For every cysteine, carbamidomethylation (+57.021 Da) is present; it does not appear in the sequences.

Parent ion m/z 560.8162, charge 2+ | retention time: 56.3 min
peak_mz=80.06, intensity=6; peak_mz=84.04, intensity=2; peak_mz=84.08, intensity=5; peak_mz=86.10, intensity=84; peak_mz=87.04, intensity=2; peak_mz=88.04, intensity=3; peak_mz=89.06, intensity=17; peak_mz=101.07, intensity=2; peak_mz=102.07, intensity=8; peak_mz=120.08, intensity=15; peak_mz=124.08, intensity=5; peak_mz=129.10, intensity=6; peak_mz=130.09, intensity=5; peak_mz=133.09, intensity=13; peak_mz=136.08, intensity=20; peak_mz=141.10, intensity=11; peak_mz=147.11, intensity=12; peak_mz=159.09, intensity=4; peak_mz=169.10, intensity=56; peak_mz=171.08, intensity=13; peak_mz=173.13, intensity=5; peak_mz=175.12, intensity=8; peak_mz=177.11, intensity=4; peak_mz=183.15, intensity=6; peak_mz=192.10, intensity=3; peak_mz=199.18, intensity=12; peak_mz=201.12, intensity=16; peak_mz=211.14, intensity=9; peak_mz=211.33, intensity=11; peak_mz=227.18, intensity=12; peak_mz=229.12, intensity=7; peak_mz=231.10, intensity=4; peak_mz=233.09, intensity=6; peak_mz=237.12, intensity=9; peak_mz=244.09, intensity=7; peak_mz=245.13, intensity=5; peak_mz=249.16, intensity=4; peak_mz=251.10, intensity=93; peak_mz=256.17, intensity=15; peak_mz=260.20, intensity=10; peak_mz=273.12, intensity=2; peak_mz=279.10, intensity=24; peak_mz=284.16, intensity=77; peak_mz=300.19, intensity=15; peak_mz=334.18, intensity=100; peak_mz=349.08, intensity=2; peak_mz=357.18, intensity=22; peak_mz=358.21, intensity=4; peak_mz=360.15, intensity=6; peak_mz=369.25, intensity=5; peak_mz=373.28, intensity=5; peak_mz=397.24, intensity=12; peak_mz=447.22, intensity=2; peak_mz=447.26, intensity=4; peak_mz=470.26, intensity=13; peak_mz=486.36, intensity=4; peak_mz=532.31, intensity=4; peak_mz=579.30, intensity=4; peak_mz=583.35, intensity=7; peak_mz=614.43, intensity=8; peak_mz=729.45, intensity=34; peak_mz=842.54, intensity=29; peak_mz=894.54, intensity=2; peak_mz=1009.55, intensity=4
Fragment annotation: 84.04: imm(Q-NH3) | 84.08: imm(K-NH3) | 86.10: imm(L/I) | 88.04: a(1) | 101.07: imm(Q) | 129.10: y(1)-H2O | 130.09: y(1)-NH3 | 136.08: imm(Y) | 147.11: y(1) | 251.10: a(2) | 260.20: y(2) | 279.10: b(2) | 357.18: int(IDQ) | 373.28: y(3) | 470.26: int(IDQL) | 486.36: y(4) | 614.43: y(5) | 729.45: y(6) | 842.54: y(7)
Possible identities:
- DYIDQLILK [very strong]
PTMs: none | Precursor error: +0.2 ppm | Cleavages seen: 7 of 8 | Protein match: Sll0911 protein (sll0911, P74320) | Species: Synechocystis sp. | Precursor neutral mass: 1119.618 Da

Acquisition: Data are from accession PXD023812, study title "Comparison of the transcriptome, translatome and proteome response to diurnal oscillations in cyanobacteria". Source organism: Synechocystis sp. PCC 6803 substr. GT-I. Sample details: strain: PCC 6803 substrain GT-I; material: cells; medium: BG-11; setting: turbidostat photobioreactor, artificial day-night light regime, 7% CO2. The protease used was trypsin. Recorded with HCD fragmentation (instrument: Q Exactive HF).